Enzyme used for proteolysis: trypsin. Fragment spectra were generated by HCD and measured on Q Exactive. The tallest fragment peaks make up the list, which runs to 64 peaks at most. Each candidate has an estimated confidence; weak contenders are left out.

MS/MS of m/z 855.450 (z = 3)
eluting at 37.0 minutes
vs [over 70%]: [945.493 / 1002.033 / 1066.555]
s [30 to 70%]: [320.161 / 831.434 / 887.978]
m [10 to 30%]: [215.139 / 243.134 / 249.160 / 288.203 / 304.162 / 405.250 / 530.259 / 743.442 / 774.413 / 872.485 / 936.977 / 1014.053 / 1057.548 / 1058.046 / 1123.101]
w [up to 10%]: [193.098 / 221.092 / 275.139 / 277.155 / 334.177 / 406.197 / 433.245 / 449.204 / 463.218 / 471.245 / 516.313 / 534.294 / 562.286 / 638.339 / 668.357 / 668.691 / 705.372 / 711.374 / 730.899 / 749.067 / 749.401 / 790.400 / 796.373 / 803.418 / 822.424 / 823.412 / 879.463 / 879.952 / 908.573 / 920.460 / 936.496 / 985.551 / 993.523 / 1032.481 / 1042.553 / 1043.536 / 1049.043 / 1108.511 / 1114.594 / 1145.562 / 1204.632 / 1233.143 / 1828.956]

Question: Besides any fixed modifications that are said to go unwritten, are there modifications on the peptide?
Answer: Nope.

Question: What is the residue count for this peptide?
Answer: Residues: 22.

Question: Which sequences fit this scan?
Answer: VGYIELDLNSGKILESFRPEER
Match confidence: very high, 99%
Alternatives: -

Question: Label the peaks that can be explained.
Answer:
- 193.098: internal GY-CO
- 215.139: internal IE-CO
- 221.092: internal GY
- 243.134: internal IE
- 249.160: internal YI-CO
- 277.155: internal YI
- 304.162: y2
- 320.161: b3
- 334.177: internal GYI
- 405.250: a4
- 406.197: internal YIE
- 433.245: b4
- 463.218: internal GYIE
- 471.245: internal IELD
- 530.259: y4
- 534.294: a5
- 562.286: b5
- 638.339: y10²⁺
- 730.899: y12²⁺
- 749.067: y19³⁺
- 749.401: y19³⁺ M+1
- 774.413: y13²⁺
- 790.400: b7
- 803.418: y20³⁺
- 822.424: y14-H2O²⁺
- 831.434: y14²⁺
- 879.463: y15-NH3²⁺
- 887.978: y15²⁺
- 920.460: y7
- 936.977: y16-NH3²⁺
- 945.493: y16²⁺
- 993.523: y17-NH3²⁺
- 1002.033: y17²⁺
- 1032.481: y8-NH3
- 1123.101: y19²⁺
- 1145.562: y9-NH3
- 1204.632: y20²⁺
- 1233.143: y21²⁺